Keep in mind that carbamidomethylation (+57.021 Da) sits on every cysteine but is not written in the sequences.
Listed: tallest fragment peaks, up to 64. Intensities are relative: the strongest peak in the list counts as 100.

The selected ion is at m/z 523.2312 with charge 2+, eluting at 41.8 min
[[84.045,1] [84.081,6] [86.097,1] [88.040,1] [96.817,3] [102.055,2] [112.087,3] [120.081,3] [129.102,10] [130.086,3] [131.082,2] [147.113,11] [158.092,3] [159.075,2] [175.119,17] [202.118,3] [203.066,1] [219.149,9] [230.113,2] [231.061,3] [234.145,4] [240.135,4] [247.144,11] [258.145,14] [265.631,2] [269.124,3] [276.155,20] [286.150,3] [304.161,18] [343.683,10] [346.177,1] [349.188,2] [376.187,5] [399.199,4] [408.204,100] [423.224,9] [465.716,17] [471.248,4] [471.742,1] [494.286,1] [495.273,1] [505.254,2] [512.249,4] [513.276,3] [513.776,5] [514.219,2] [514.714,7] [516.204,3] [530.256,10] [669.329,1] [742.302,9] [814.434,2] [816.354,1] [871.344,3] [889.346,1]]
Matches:
  DDERPEER, probability 99%
PTMs: none
Precursor mass error: +0.6 ppm
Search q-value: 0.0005
Observed mass: 1044.448 Da
Stretches of unproven order: P5-E6
Interpreted peaks:
[[84.045,1](imm(E-H2O)) [84.081,6](?) [86.097,1](?) [88.040,1](a1) [96.817,3](?) [102.055,2](imm(E)) [112.087,3](imm(R-NH3)) [120.081,3](?) [129.102,10](?) [130.086,3](?) [131.082,2](?) [147.113,11](?) [158.092,3](y1-NH3) [159.075,2](?) [175.119,17](y1) [202.118,3](?) [203.066,1](a2) [219.149,9](?) [230.113,2](?) [231.061,3](b2) [234.145,4](?) [240.135,4](?) [247.144,11](?) [258.145,14](?) [265.631,2](y4(2+)) [269.124,3](?) [276.155,20](?) [286.150,3](y2-H2O) [304.161,18](y2) [343.683,10](y5(2+)) [346.177,1](?) [349.188,2](?) [376.187,5](?) [399.199,4](y6-H2O(2+)) [408.204,100](y6(2+)) [423.224,9](?) [465.716,17](y7(2+)) [471.248,4](?) [471.742,1](?) [494.286,1](?) [495.273,1](?) [505.254,2](?) [512.249,4](y4-H2O) [513.276,3](?) [513.776,5](?) [514.219,2](?) [514.714,7](precursor-NH3(2+)) [516.204,3](b4) [530.256,10](y4) [669.329,1](y5-NH3) [742.302,9](b6) [814.434,2](?) [816.354,1](?) [871.344,3](b7) [889.346,1](?)]

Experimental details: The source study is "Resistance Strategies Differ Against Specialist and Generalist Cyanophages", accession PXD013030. Sample conditions: organism: Synechococcus; treatment: uninfected. Digest: trypsin. Tandem mass spectra were obtained on Q Exactive by means of HCD fragmentation.